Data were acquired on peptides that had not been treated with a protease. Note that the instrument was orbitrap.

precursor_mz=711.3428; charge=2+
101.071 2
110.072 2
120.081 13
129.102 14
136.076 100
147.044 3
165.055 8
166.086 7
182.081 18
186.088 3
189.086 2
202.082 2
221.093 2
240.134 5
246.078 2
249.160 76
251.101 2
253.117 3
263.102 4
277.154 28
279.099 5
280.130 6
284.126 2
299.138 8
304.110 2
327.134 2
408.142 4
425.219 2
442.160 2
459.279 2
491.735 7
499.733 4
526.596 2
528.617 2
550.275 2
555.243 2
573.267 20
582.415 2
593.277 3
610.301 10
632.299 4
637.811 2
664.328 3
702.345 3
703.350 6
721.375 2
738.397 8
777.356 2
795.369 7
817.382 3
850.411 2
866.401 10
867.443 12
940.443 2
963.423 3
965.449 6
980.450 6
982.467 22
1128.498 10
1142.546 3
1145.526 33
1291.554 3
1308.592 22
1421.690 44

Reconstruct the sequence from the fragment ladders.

The 2+ precursor at m/z 711.3428 corresponds to a neutral mass of 1420.671 Da.

Series: y; read from: C-terminus; start: water plus a proton (19.018):
y1 166.086: +147.068 = F
y2 280.130: +114.044 = N
y(n) 610.301: +330.171 = an unassigned stretch
y(n) 738.397: +128.096 = K
y(n) 867.443: +129.046 = E
y(n) 982.467: +115.024 = D
y(n) 1145.526: +163.059 = Y
y(n) 1308.592: +163.066 = Y
From the last y ion up to MH+: 113.09 = L/I

For the b series, read from the N-terminus and start from a proton (1.007):
b2 277.154: +276.147 = a gap consistent with L/I + Y
b4 555.243: +278.089 = a gap consistent with D + Y, or F + M, or M + M(+15.99)
b(n) 1142.546: +587.303 = an unassigned stretch
From the last b ion to the whole peptide (MH+, less water): 261.12 = a gap consistent with F + N

Together the steps give LYYDEK<330.171>NF, with each open stretch written as its mass. L is written for L/I.

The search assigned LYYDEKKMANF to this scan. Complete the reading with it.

330.171: KMA, 330.173 by calculation
Peptide mass: 1420.670 Da (calculated).

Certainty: 99%
Annotated peaks: imm. Y = 136.076, a2 = 249.160, y9 = 1145.526, b2 = 277.154, y10 = 1308.592, y8 = 982.467, y9²⁺ = 573.267, imm. F = 120.081, y7 = 867.443, y9-NH3 = 1128.498, y5 = 610.301, y6 = 738.397, int YY-CO = 299.138, y1 = 166.086, y8²⁺ = 491.735, y2 = 280.130, y8-NH3 = 965.449, int YD = 279.099, y2-NH3 = 263.102, int YDE = 408.142, b9 = 1142.546, y5-NH3 = 593.277, int AN = 186.088, y10-NH3 = 1291.554, y6-NH3 = 721.375, int YY = 327.134, y7-H2O²⁺ = 425.219, int YYD = 442.160, y7-NH3 = 850.411, b4 = 555.243, int YD-CO = 251.101